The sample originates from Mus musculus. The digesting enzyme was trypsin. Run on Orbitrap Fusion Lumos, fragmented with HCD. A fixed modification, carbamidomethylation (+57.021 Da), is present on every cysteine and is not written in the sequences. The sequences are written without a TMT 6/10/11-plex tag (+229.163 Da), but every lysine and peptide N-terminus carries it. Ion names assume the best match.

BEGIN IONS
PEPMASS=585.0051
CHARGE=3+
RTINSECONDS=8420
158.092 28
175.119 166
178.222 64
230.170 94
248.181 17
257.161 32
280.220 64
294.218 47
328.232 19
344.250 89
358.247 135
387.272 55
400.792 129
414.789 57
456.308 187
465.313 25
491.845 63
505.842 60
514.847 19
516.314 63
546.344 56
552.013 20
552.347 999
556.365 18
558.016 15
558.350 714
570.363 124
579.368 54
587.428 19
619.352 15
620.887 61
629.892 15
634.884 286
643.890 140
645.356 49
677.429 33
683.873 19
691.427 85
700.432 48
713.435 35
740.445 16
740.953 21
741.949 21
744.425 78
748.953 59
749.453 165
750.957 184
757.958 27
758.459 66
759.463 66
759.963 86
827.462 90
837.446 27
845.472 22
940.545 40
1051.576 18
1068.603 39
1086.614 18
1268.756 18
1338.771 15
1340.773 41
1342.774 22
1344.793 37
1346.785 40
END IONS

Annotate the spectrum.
[(175.119, "y1 +R"), (387.272, "y3 +LV"), (516.314, "y4 +E"), (645.356, "y5 +E"), (744.425, "y6 +V"), (587.428, "b1 +K"), (294.218, "b1^2+"), (358.247, "b2^2+ +Q"), (414.789, "b3^2+ +I"), (619.352, "b6^2+ +T[Phospho]VE"), (683.873, "b7^2+ +E"), (158.092, "y1-NH3"), (257.161, "y2-NH3"), (827.462, "y7-H3PO4"), (940.545, "y8-H3PO4"), (1068.603, "y9-H3PO4"), (456.308, "b4-H3PO4^2+"), (505.842, "b5-H3PO4^2+"), (570.363, "b6-H3PO4^2+"), (1268.756, "b7-H3PO4"), (634.884, "b7-H3PO4^2+"), (691.427, "b8-H3PO4^2+"), (740.953, "b9-H3PO4^2+"), (552.347, "precursor-H3PO4^3+"), (230.170, "whole tag")]

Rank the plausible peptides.
KQIT[Phospho]VEELVR (secure, 99%)

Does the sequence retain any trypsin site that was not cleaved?
Yes, 1: after K1.

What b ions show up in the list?
b1, b2, b3, b6 and b7.